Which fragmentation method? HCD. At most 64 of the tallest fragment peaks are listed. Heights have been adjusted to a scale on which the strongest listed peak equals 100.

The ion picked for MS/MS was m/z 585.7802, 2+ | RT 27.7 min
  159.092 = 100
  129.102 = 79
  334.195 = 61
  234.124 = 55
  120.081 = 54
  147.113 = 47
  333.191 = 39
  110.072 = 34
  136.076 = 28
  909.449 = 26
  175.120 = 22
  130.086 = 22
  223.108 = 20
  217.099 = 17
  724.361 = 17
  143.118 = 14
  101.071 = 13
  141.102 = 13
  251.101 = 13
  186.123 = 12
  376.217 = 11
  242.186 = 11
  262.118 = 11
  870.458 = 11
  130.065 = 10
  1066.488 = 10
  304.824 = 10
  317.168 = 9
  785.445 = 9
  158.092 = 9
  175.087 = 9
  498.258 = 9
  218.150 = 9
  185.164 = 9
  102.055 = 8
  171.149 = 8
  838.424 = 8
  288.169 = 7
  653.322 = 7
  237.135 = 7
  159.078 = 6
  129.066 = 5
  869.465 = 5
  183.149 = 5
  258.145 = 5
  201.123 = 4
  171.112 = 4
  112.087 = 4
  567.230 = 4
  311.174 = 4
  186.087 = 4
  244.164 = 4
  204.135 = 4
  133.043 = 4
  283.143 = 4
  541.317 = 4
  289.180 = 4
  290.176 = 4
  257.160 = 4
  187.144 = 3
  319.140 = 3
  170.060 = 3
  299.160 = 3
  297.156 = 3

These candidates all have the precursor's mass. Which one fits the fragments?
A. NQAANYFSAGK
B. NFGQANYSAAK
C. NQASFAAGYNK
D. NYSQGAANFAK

Choose B, NFGQANYSAAK. b and y ions matched: 2 for A, 8 for B, 1 for C and 3 for D.

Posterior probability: 99%
Matched peaks:
  101.071 immonium Q
  120.081 immonium F
  129.102 y1-H2O
  130.086 y1-NH3
  136.076 immonium Y
  147.113 y1
  201.123 y2-NH3
  218.150 y2
  234.124 a2
  262.118 b2
  319.140 b3
  376.217 y4
  653.322 y6
  724.361 y7
  909.449 y9